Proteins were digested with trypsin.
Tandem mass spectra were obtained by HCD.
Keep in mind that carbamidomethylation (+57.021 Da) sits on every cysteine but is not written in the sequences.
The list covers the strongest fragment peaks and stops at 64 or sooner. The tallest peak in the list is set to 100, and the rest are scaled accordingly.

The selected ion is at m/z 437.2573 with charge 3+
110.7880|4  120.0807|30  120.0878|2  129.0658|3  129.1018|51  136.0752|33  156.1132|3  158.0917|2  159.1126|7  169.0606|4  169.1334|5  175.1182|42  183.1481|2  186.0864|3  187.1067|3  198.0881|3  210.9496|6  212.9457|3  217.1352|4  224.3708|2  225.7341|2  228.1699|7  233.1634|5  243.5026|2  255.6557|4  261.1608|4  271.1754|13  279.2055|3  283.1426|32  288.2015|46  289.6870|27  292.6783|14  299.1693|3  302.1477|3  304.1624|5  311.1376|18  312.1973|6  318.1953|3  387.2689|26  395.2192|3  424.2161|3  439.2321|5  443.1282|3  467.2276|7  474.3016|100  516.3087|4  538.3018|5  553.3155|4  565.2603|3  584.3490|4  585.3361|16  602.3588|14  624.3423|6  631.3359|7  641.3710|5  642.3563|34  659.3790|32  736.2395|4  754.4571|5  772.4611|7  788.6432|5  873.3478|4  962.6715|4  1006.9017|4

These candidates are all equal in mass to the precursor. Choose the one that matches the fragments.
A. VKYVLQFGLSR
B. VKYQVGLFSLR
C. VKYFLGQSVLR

C = VKYFLGQSVLR. Matched fragment ions of the b and y series: 2 for A, 4 for B and 9 for C.

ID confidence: high
Matched peaks: 175.1182 [y1]; 288.2015 [y2]; 387.2689 [y3]; 474.3016 [y4]; 602.3588 [y5]; 659.3790 [y6]; 772.4611 [y7]; 228.1699 [b2]; 538.3018 [b4]; 158.0917 [y1-NH3]; 271.1754 [y2-NH3]; 584.3490 [y5-H2O]; 585.3361 [y5-NH3]; 292.6783 [y5-H2O^2]; 641.3710 [y6-H2O]; 642.3563 [y6-NH3]; 754.4571 [y7-H2O]; 159.1126 [internal SV-CO]; 186.0864 [internal GQ]; 187.1067 [internal SV]; 233.1634 [internal FL-CO]; 261.1608 [internal FL]; 283.1426 [internal YF-CO]; 299.1693 [internal LGQ]; 311.1376 [internal YF]; 439.2321 [internal KYF]; 120.0807 [F immonium]; 136.0752 [Y immonium]